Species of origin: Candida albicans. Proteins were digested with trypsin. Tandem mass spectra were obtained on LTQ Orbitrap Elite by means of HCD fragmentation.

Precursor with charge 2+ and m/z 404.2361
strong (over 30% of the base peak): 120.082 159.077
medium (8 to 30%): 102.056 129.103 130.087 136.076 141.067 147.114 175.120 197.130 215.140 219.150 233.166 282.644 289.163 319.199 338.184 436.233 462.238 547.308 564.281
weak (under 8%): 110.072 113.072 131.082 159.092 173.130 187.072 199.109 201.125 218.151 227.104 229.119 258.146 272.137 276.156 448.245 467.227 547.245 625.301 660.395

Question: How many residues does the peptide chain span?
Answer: Residues: 7.

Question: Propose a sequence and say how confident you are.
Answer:
  FIVETAK (very high, 99%)

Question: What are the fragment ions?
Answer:
ion	m/z
imm. E	102.06
imm. F	120.08
y1-H2O	129.10
y1-NH3	130.09
y1	147.11
y2-NH3	201.13
y2	218.15
a2	233.17
y3	319.20
y4	448.25
y5	547.31
y6	660.40

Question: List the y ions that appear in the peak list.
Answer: y1, y2, y3, y4, y5 and y6.

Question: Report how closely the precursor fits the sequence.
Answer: Using the theoretical m/z of 404.2342, one obtains an error of +4.8 ppm.

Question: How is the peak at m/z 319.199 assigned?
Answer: The ion y3 accounts for m/z 319.199: the last 3 residues (TAK), charge 1+.

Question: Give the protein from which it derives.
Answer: 1-phosphatidylinositol 4-kinase (STT4, A0A1D8PTE0), residues 1510 to 1516.